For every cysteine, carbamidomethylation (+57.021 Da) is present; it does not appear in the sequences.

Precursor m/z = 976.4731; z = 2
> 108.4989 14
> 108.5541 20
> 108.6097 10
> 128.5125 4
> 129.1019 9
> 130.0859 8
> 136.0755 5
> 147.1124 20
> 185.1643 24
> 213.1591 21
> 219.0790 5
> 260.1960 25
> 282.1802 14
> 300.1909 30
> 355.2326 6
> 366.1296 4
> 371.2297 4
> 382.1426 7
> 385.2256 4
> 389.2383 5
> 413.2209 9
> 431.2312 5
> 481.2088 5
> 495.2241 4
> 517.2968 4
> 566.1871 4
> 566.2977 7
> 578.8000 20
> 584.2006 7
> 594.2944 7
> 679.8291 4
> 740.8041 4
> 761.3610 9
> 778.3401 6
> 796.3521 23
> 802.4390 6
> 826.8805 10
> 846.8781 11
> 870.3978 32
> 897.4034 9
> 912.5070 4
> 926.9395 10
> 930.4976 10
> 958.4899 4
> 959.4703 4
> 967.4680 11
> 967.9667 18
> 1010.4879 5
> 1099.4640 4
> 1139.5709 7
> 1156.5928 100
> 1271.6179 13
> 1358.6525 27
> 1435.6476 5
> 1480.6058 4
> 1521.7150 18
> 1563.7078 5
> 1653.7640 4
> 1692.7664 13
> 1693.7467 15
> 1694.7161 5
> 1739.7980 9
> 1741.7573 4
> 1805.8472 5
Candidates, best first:
1. VLSMYSDPEQREQEIK (99%)
Mods: none
Formula: C83H134N22O30S
Mass error: -2.1 ppm
Intensity explained: 79%
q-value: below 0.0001
Neutral mass: 1950.932 Da
Order not fixed by the main ion series: P8-E9, R11-E12
Annotation: y1-H2O (129.1019); y1-NH3 (130.0859); imm. Y (136.0755); y1 (147.1124); a2 (185.1643); b2 (213.1591); int(SM) (219.0790); y2 (260.1960); b3-H2O (282.1802); b3 (300.1909); int(YSD) (366.1296); y3-H2O (371.2297); int(SMY) (382.1426); y3 (389.2383); b4-H2O (413.2209); b4 (431.2312); int(LSMY) (495.2241); y4 (517.2968); a5 (566.2977); y9++ (578.8000); b5 (594.2944); y11++ (679.8291); y12++ (761.3610); b7-H2O (778.3401); b7 (796.3521); y6 (802.4390); y13++ (826.8805); b14++ (846.8781); y14++ (870.3978); y15++ (926.9395); y7 (930.4976); prec-H2O++ (967.4680); prec-NH3++ (967.9667); y9-NH3 (1139.5709); y9 (1156.5928); y10 (1271.6179); y11 (1358.6525); b12 (1435.6476); y12 (1521.7150); b13 (1563.7078); y14 (1739.7980); b15 (1805.8472)

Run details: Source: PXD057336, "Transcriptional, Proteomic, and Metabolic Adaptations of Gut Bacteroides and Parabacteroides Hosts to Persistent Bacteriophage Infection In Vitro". The protease here was trypsin. Fragmentation by HCD; spectra measured on Orbitrap Exploris 480.